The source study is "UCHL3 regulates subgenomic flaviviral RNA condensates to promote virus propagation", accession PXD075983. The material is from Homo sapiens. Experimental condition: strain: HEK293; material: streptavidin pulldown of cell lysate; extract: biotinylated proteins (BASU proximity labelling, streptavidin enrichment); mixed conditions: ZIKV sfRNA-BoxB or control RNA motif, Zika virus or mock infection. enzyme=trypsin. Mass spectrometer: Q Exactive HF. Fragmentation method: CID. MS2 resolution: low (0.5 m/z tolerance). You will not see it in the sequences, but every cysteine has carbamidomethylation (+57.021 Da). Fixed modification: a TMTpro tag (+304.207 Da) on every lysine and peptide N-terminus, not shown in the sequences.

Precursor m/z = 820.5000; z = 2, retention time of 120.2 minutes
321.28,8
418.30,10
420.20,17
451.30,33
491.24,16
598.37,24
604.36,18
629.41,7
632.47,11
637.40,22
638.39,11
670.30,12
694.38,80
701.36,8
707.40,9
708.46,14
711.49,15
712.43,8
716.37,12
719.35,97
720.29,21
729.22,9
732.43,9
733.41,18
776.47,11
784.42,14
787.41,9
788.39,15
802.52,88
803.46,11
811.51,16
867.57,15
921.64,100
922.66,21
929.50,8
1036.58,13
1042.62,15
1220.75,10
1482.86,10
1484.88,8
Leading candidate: DAIDPLLFK
Confidence: firm
Chemical formula: C65[13C]14H128N12[15N]4O20 | Calculated mass: 1638.9842 Da | Precursor error: +0.8 ppm | Matched intensity: 63% | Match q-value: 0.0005 | Source protein: Bromodomain adjacent to zinc finger domain protein 1A (BAZ1A, Q9NRL2) | Protein positions: 183-191 | Organism: Homo sapiens | Measured neutral mass: 1638.985 Da | Order taken from the database: P5-L6
Annotated peaks: 451.30 is y1, 598.37 is y2, 711.49 is y3, 921.64 is y5, 1036.58 is y6, 1220.75 is y8, 420.20 is b1, 491.24 is b2, 604.36 is b3, 719.35 is b4, 929.50 is b6, 1042.62 is b7, 694.38 is y3-NH3, 701.36 is b4-H2O, 788.39 is a5, 811.51 is parent-H2O(2+), 712.43 is y3 iso1, 720.29 is b4 iso1, 922.66 is y5 iso1